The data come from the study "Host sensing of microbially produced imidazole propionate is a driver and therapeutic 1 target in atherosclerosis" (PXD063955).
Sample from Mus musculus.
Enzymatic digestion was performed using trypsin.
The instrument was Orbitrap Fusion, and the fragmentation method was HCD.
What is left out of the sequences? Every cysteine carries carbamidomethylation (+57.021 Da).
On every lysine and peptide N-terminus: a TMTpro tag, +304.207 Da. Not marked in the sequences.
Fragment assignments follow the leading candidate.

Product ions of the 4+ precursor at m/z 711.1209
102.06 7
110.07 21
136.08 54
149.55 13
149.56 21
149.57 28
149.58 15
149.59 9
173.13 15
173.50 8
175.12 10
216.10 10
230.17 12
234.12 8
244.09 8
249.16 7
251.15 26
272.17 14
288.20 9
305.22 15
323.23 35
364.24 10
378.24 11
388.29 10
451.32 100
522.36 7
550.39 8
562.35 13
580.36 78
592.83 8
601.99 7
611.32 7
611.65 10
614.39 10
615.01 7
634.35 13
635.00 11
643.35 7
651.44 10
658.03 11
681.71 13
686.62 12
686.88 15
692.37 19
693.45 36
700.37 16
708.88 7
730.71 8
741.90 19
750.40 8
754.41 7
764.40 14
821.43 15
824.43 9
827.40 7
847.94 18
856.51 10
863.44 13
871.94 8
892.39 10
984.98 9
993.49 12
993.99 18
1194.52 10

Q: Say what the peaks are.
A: 451.32 y1; 580.36 y2; 693.45 y3; 856.51 y4; 378.24 b4²⁺; 592.83 b8²⁺; 643.35 b9²⁺; 700.37 b10²⁺; 764.40 b11²⁺; 821.43 b12²⁺; 871.94 b13²⁺; 993.49 b15²⁺; 562.35 y2-H2O; 634.35 b9-H2O²⁺; 984.98 b15-NH3²⁺; 216.10 int. TN; 244.09 int. NE; 251.15 int. HI; 102.06 imm E; 110.07 imm H; 136.08 imm Y; 305.22 cleaved tag; 993.99 b15²⁺+i

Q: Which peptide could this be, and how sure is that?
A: LHISPSNMTNQNTNEYLEK
How sure: firm, 99%
Runners-up: nothing close

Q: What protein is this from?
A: Histone deacetylase 1 (Hdac1, O09106), residues 343 to 361.